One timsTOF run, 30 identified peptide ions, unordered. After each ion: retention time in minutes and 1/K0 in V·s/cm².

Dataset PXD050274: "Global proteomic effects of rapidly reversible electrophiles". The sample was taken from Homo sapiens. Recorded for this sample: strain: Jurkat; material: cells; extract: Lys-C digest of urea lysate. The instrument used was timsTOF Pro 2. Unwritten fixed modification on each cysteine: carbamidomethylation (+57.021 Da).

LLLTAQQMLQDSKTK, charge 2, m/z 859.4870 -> 1/K0 1.167, RT 32.4 min
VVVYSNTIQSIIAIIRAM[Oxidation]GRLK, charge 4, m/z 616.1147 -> 1/K0 0.861, RT 49.0 min
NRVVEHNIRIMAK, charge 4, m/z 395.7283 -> 1/K0 0.725, RT 19.0 min
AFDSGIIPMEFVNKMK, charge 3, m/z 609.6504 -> 1/K0 0.910, RT 42.0 min
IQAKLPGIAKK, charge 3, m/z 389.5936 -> 1/K0 0.711, RT 21.6 min
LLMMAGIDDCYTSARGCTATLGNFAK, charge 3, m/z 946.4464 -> 1/K0 0.967, RT 39.3 min
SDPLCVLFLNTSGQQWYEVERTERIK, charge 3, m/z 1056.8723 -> 1/K0 1.016, RT 43.9 min
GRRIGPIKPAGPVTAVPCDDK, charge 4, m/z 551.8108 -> 1/K0 0.896, RT 22.6 min
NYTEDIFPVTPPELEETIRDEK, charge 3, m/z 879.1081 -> 1/K0 0.976, RT 42.9 min
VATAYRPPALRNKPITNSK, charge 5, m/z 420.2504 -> 1/K0 0.798, RT 20.9 min
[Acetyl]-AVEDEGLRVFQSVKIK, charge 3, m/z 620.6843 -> 1/K0 0.889, RT 39.7 min
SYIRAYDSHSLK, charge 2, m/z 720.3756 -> 1/K0 1.018, RT 21.2 min
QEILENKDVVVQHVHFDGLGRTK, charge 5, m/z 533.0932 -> 1/K0 0.859, RT 29.4 min
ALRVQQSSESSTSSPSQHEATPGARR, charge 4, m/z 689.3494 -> 1/K0 0.909, RT 16.3 min
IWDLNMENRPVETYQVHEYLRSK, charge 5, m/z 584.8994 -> 1/K0 0.846, RT 33.4 min
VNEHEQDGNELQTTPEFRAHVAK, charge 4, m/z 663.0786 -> 1/K0 0.905, RT 22.6 min
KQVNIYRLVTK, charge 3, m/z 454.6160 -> 1/K0 0.750, RT 25.3 min
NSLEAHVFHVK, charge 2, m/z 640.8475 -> 1/K0 0.992, RT 23.7 min
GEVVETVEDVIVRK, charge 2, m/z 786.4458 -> 1/K0 1.069, RT 35.3 min
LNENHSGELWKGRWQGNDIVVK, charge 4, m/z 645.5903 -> 1/K0 0.892, RT 28.6 min
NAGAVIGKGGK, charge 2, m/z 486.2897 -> 1/K0 0.826, RT 13.4 min
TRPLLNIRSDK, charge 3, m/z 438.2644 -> 1/K0 0.766, RT 21.1 min
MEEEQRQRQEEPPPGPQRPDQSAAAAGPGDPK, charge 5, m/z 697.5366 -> 1/K0 0.963, RT 18.7 min
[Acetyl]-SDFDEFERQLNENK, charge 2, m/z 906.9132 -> 1/K0 1.102, RT 37.2 min
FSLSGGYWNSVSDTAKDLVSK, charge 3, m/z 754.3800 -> 1/K0 0.939, RT 41.5 min
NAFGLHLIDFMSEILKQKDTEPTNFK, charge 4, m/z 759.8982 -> 1/K0 0.950, RT 49.0 min
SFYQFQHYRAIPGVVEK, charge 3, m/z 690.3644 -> 1/K0 0.971, RT 31.2 min
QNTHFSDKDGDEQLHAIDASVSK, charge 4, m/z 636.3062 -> 1/K0 0.918, RT 24.8 min
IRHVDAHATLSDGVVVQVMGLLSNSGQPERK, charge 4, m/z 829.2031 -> 1/K0 1.101, RT 40.6 min
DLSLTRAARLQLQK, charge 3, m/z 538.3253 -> 1/K0 0.864, RT 29.6 min